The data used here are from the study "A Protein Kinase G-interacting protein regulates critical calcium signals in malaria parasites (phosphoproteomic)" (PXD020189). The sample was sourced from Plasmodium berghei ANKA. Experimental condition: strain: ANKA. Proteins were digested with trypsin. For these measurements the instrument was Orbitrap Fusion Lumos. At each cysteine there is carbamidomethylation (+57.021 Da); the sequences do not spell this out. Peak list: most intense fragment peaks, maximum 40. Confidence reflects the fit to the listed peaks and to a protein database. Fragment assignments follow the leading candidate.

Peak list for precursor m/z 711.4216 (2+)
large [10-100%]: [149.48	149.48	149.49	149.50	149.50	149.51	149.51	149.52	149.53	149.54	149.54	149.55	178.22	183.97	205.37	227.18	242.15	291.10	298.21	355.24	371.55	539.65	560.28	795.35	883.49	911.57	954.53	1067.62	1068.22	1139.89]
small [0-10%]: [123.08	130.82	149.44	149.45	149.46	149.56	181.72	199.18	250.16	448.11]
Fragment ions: 883.49 [y8]; 954.53 [y9]; 1067.62 [y10]; 227.18 [b2]; 355.24 [b3]; 199.18 [a2]
Suggested sequence: LLQIAPPESNIVK, fairly high, 90%
Modifications: none; Calculated monoisotopic mass: 1420.8290 Da; Mass error: -0.2 ppm; Share of listed intensity explained: 22%; Backbone bonds with an ion: 4 of 12; Taxon: Plasmodium berghei; Neutral mass: 1420.829 Da